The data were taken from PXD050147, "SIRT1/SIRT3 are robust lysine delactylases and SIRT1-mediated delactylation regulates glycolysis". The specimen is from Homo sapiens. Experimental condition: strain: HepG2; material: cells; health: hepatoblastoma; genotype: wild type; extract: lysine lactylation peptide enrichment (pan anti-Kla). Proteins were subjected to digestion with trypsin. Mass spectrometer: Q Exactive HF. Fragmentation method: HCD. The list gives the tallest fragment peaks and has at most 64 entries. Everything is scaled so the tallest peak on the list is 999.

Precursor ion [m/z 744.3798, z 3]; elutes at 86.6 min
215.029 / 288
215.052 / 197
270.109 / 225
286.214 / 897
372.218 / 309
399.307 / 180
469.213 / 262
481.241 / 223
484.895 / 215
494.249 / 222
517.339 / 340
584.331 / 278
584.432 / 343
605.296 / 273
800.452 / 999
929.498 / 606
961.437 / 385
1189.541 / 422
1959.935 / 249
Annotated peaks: {"y4": 517.339, "y6²⁺ +PE": 372.218, "y7 +G": 800.452, "y8 +E": 929.498, "b6": 605.296, "b10": 961.437, "b12 +ID": 1189.541, "int(GPD)": 270.109}
Match: GPHVDVSGPDIDIEGPEGK(lac)LK - 40%; or another sequence or form - 60%